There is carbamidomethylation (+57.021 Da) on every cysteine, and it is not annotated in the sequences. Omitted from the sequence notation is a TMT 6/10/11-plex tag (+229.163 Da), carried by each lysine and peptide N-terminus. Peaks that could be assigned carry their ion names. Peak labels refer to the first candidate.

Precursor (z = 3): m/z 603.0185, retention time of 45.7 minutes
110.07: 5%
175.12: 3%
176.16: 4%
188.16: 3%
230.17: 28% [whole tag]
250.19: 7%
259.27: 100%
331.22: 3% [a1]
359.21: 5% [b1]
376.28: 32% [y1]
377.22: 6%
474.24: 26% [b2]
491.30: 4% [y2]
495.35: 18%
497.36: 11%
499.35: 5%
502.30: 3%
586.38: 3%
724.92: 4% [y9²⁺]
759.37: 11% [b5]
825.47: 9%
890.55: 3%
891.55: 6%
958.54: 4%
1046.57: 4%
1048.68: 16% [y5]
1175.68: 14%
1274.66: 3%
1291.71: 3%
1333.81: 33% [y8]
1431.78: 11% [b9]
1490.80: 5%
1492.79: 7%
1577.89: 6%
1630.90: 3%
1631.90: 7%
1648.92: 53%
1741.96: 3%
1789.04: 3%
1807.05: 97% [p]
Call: EN[Deamidated]GIDLSKDK [0.99]
Modified residues: deamidation on N2; Calculated mass: 1806.0343 Da; Error: -0.4 ppm; Bonds covered: 5 of 9; Protein: Chaperone protein DnaK (dnaK, P17820); Taxon: Bacillus subtilis

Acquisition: The sample under study is from Bacillus subtilis PY79. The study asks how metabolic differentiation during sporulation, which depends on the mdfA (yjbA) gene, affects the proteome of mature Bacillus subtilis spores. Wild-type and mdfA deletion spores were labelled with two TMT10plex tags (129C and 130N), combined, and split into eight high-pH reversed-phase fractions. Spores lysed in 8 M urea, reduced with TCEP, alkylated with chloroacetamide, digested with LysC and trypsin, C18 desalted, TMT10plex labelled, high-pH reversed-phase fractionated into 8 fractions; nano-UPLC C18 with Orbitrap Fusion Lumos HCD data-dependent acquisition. Proteolytic enzyme: trypsin.